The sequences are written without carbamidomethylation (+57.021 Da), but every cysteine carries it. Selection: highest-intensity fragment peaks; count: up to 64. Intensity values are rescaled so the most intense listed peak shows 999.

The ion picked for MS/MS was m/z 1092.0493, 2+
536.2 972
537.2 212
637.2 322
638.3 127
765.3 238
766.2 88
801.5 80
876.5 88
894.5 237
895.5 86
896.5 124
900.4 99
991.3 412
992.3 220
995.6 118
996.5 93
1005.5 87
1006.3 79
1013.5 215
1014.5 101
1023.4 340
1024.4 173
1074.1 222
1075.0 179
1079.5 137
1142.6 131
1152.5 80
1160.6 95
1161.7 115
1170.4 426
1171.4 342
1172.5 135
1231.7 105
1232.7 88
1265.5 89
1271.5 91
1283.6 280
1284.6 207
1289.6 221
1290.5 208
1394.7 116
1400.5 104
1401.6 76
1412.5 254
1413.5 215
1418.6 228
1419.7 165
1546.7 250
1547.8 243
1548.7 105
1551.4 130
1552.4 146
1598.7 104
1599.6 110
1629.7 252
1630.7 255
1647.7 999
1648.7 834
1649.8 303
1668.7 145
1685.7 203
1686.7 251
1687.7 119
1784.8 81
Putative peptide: VVSLVSWELFEEQTPEYK
Match confidence: 0.99
Mods: none
Calculated mass: 2182.0834 Da
Share of listed intensity explained: 73%
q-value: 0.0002
Measured neutral mass: 2182.084 Da
Residues the ladder does not order: V1-L4, P15-K18
Matched peaks:
  536.2 y4
  637.2 y5
  765.3 y6
  894.5 y7
  1023.4 y8
  1170.4 y9
  1283.6 y10
  1412.5 y11
  1598.7 y12
  1685.7 y13
  1784.8 y14
  900.4 b8
  1013.5 b9
  1160.6 b10
  1289.6 b11
  1418.6 b12
  1546.7 b13
  1647.7 b14
  1005.5 y8-H2O
  1152.5 y9-H2O
  1265.5 y10-H2O
  1668.7 y13-NH3
  1142.6 b10-H2O
  1271.5 b11-H2O
  1629.7 b14-H2O
  537.2 y4 isotope
  638.3 y5 isotope
  766.2 y6 isotope
  895.5 y7 isotope
  1014.5 b9 isotope
  1024.4 y8 isotope
  1171.4 y9 isotope
  1284.6 y10 isotope
  1290.5 b11 isotope
  1413.5 y11 isotope
  1419.7 b12 isotope
  1547.8 b13 isotope
  1599.6 y12 isotope
  1648.7 b14 isotope
  1686.7 y13 isotope

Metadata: The sample material stems from Ceratopteris richardii. Sample details: run type: fraction series; material: frond extract; extract: native extract, size exclusion chromatography. Protease used: trypsin. Acquisition was done on Orbitrap Fusion. The fragment scans are low resolution (about ±0.5 m/z).